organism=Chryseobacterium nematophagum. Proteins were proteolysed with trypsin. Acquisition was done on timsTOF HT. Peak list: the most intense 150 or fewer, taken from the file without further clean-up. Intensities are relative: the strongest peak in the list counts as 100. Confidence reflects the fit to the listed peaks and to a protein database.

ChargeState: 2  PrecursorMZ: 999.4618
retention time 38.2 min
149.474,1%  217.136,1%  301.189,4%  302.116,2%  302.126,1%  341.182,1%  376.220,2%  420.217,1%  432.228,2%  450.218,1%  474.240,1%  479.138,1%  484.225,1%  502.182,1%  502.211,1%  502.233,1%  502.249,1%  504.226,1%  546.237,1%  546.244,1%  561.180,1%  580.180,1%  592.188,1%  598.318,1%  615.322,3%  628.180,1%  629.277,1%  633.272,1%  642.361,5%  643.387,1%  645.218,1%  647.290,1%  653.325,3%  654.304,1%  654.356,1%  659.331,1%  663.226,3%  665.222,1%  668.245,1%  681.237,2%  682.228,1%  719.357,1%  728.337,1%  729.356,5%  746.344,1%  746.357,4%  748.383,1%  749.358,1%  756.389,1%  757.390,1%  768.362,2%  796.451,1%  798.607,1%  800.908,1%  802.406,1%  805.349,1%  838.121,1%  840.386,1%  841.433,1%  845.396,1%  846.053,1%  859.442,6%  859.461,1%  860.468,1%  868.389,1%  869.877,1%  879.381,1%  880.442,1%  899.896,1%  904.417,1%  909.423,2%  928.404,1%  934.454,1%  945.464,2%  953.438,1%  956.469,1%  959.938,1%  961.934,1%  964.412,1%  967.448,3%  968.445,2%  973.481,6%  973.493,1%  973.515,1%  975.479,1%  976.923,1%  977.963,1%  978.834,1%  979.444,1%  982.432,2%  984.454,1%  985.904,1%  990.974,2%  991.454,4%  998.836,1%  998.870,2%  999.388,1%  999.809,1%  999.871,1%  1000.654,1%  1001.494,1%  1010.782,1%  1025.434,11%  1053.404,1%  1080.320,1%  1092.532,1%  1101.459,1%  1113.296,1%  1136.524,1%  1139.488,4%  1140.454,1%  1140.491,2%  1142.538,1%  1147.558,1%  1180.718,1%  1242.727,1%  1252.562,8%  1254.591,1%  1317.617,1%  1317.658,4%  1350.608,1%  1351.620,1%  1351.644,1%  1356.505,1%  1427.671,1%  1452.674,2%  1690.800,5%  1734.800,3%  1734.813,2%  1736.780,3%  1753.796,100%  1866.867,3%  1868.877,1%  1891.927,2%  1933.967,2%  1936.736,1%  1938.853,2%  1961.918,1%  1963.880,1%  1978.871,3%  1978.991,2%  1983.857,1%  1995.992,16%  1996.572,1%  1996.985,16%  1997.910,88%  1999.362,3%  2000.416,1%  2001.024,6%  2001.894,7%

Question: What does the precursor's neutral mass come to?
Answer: Computed: 1996.909 Da. Method: (m/z − 1.00728) × 2.

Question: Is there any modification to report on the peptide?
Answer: Modified: yes (oxidation on M5 and carbamidomethylation on C11).

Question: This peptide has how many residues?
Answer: Number of residues: 17.

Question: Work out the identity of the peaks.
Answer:
a2: 217.136
internal PGM[Oxidation]: 302.116
y3: 376.220
internal PGM[Oxidation]TV: 502.233
y8-H2O^2+: 504.226
b5: 546.244
b6-H2O: 629.277
b6: 647.290
y5: 653.325
b7-H2O: 728.337
b7: 746.357
y6: 768.362
b8-H2O: 841.433
b8: 859.442
y15-H2O^2+: 868.389
b9-NH3: 956.469
b9: 973.481
y8: 1025.434
y9: 1139.488
y9 13C: 1140.491
y10: 1252.562
y11: 1351.644
y12: 1452.674
y15-NH3: 1736.780
y15: 1753.796
y16: 1866.867
parent: 1997.910

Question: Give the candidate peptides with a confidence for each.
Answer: MLPGM[Oxidation]TVINPC[Carbamidomethyl]DYNQTK [0.98]

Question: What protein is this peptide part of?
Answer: Transketolase family protein (D1631_15385, A0A3M7TI23), residues 134 to 150 (other genes whose proteins hold it: 1).

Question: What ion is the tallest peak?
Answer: Identity of m/z 1753.796: y15 - the last 15 residues (PGMTVINPCDYNQTK), charge 1+.

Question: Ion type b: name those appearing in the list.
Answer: b5, b6, b7, b8 and b9.